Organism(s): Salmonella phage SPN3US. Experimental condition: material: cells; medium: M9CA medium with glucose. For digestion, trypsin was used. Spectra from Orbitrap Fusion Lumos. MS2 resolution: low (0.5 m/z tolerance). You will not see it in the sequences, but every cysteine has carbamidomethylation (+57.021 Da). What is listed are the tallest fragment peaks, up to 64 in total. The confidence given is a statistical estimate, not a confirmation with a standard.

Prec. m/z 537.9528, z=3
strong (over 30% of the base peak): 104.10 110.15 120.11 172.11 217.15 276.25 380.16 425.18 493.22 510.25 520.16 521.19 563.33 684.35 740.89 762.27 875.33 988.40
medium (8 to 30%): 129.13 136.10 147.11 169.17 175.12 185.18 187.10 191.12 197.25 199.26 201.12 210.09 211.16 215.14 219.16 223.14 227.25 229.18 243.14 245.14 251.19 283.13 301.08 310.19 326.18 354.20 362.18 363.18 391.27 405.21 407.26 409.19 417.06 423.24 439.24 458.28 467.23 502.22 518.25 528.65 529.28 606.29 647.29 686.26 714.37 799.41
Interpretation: MLLEHLIDELETR
Estimated confidence: 99%
PTMs: none
Calculated monoisotopic mass: 1610.8338 Da
Precursor error: +1.7 ppm
Share of listed intensity explained: 38%
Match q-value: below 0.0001
Peak annotations: 217.15: a2 | 563.33: y9^2 | 875.33: y7 | 276.25: y2 | 762.27: y6 | 684.35: y11^2 | 740.89: y12^2 | 110.15: Imm-H | 104.10: Imm-M | 988.40: y8 | 245.14: b2 | 175.12: y1 | 647.29: y5 | 405.21: y3 | 518.25: y4 | 606.29: b5-H2O